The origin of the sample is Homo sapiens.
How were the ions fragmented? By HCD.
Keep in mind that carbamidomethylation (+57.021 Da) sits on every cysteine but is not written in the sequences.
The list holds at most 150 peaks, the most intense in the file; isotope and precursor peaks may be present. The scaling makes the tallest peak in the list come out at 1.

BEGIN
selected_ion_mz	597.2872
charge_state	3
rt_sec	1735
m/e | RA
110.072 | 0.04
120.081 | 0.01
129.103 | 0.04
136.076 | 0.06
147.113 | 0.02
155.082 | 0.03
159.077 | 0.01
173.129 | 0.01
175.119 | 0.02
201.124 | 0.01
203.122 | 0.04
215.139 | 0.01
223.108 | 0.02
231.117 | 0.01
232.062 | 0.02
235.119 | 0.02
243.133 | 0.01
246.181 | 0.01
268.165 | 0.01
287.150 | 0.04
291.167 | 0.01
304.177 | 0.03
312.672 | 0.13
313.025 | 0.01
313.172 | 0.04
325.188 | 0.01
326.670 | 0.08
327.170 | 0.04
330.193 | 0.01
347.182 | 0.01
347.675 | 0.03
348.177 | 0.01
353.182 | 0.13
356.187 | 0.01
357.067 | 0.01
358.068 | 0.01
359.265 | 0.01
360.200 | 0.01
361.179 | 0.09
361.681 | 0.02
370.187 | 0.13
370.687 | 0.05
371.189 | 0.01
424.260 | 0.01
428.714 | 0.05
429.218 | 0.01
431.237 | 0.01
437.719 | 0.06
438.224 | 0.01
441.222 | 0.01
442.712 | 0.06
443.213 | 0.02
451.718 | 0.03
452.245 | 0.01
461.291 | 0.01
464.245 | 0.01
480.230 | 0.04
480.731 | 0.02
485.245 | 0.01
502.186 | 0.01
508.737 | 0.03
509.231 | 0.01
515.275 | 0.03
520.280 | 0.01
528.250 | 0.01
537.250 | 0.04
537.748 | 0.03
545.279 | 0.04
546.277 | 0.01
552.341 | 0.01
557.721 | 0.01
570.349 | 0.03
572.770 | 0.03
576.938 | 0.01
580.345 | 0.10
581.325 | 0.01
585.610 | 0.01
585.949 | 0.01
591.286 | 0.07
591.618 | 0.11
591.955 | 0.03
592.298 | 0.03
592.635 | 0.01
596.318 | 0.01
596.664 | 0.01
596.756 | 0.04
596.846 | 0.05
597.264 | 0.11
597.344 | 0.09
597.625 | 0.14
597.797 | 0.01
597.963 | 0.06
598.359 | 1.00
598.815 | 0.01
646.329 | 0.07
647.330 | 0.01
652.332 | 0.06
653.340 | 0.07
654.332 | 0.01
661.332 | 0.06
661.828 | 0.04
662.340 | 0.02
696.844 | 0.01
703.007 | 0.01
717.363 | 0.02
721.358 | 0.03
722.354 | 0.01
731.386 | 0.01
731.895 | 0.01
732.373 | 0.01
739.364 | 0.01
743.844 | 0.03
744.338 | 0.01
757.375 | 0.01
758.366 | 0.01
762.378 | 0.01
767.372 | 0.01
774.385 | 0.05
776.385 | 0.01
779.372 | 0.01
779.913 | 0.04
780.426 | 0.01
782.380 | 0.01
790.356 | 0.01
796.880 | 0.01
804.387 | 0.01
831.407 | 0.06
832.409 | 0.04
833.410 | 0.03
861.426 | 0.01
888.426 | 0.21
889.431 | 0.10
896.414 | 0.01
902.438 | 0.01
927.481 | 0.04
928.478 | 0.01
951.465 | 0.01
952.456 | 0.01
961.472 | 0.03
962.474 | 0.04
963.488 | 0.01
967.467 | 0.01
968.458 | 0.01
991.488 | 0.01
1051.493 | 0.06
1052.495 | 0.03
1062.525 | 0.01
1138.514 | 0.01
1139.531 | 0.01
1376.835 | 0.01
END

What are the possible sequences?
FRPGGHSYGGGATNANAR - near certain

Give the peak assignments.
mz,ion
175.119,y1
360.200,y3
431.237,y4
545.279,y5
646.329,y6
717.363,y7
774.385,y8
831.407,y9
888.426,y10
1051.493,y11
1138.514,y12
743.844,y16++
304.177,b2
515.275,b5
652.332,b6
326.670,b6++
739.364,b7
370.187,b7++
451.718,b8++
480.230,b9++
508.737,b10++
537.250,b11++
572.770,b12++
528.250,y5-NH3
287.150,b2-NH3
441.222,b4-NH3
721.358,b7-H2O
361.179,b7-H2O++
442.712,b8-H2O++
591.286,parent-H2O+++
591.618,parent-NH3+++
155.082,internal PG
110.072,imm H
120.081,imm F
136.076,imm Y
327.170,b6++ isotope
361.681,b7-H2O++ isotope
370.687,b7++ isotope
371.189,b7++ 2nd isotope
443.213,b8-H2O++ isotope
480.731,b9++ isotope
537.748,b11++ isotope
591.955,parent-NH3+++ isotope
647.330,y6 isotope
832.409,y9 isotope
833.410,y9 2nd isotope
889.431,y10 isotope
1052.495,y11 isotope

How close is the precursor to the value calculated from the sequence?
Theory gives m/z 597.2874; the error is then -0.4 ppm.

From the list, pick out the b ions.
b2, b5, b6, b7, b8, b9, b10, b11 and b12.

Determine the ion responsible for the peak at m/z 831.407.
The ion observed at m/z 831.407 is y9. It represents the last 9 residues (GGATNANAR), charge 1+.

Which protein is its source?
Growth/differentiation factor 5 (GDF5, P43026), residues 58 to 75.